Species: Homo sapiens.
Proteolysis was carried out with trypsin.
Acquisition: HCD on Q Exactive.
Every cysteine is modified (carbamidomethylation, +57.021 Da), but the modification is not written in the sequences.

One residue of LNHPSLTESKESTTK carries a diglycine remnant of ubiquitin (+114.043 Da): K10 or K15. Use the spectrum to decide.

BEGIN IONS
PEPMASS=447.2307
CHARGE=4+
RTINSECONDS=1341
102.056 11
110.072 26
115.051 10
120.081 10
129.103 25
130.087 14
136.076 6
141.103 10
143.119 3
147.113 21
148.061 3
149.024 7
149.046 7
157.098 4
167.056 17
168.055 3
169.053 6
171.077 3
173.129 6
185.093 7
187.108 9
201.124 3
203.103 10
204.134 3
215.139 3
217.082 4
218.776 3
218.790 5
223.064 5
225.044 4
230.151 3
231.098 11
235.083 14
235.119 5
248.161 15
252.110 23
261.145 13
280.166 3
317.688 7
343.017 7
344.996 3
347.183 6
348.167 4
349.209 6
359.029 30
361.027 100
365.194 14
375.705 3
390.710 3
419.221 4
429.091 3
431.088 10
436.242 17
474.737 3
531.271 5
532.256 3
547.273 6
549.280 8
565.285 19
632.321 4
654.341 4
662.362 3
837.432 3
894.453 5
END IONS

The ion evidence from y1 at 147.113, y4 at 436.242 and y5 at 565.285 matches a modified K10 and not a modification on K15. The site turns out to be K10: LNHPSLTESK(+114.04)ESTTK.

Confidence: very high
Matched peaks: 147.113 -> y1, 248.161 -> y2, 349.209 -> y3, 436.242 -> y4, 565.285 -> y5, 894.453 -> y7, 365.194 -> b3, 549.280 -> b5, 662.362 -> b6, 547.273 -> b14(3+), 129.103 -> y1-H2O, 130.087 -> y1-NH3, 230.151 -> y2-H2O, 347.183 -> b3-H2O, 348.167 -> b3-NH3, 531.271 -> b5-H2O, 532.256 -> b5-NH3, 102.056 -> immonium E, 110.072 -> immonium H